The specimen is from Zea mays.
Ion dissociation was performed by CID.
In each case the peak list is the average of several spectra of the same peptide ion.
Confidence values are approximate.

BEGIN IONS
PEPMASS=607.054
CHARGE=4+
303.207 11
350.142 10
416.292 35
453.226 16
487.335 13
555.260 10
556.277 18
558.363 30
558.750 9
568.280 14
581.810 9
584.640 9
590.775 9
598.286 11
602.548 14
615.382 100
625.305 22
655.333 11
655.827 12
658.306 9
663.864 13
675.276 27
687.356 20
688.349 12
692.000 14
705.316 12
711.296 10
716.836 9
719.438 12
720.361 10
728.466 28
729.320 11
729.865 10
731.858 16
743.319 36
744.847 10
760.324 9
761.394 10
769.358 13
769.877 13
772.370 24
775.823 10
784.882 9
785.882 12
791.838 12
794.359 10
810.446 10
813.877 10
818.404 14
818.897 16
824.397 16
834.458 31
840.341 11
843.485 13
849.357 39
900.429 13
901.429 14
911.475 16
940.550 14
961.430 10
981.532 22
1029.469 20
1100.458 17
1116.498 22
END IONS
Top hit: FGFHDAFNYKEEPDLGAALKR (99%)
Mods: none; Share of listed intensity explained: 43%; Cleavages seen: 12 of 20; Order taken from the database: F1-F3, H4-D5, F7-Y9, K10-E12, K20-R21
Annotated peaks:
303.207 y2
416.292 y3
487.335 y4
558.363 y5
615.382 y6
728.466 y7
843.485 y8
940.550 y9
663.864 y12²⁺
911.475 y16²⁺
692.000 y18³⁺
675.276 b6
743.319 b12²⁺
791.838 b13²⁺
849.357 b14²⁺
655.333 y12-NH3²⁺
840.341 b14-H2O²⁺
961.430 b17-NH3²⁺
602.548 parent-H2O⁴⁺
655.827 y12-NH3²⁺ iso1